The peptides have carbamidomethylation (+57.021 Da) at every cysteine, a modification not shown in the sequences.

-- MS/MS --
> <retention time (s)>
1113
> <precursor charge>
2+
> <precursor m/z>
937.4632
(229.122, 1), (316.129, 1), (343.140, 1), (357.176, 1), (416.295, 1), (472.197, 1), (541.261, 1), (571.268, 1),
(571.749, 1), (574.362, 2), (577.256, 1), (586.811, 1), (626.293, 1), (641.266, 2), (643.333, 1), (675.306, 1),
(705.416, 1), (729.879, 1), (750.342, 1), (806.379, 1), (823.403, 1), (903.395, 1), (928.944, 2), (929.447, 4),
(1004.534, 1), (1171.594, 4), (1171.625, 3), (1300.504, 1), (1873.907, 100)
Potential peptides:
1. EVMGATNPANADEGTIRK (high, 90%)
Mods: none
Formula: C76H128N24O29S
Calculated mass: 1872.9000 Da
Error: +6.3 ppm
Backbone bonds with an ion: 5 of 17
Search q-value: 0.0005
Source protein: Nucleoside diphosphate kinase (ndk, Q57E46)
Residues: 88-105
Protein's organism: Brucella abortus
Order taken from the database: E1-V2, M3-T6, P8-E13, G14-T15, I16-K18
Ion assignments: 1873.907 (precursor); 1171.594 (y_11); 574.362 (y_5); 928.944 (precursor-NH3 2+); 416.295 (y_3); 229.122 (b_2); 643.333 (y_12 2+); 823.403 (y_16 2+)

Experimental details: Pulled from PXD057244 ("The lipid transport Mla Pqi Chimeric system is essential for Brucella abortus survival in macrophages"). Species sampled: Brucella abortus. The study characterises Mpc, a lipid transport complex with homology to the Mla and Pqi systems, in Brucella abortus, looking at its roles in envelope stress tolerance, macrophage survival and outer membrane vesicle lipid composition. This proteomics dataset is a Strep-tag pull-down of MpcA from a strain carrying chromosomal MpcA-StrepTag, used to identify its interaction partners. The sample: material: cell lysate; extract: Strep-tag affinity pull-down of MpcA (MagStrep XT beads). Enzymatic digestion was performed using trypsin. Instrument: timsTOF Pro.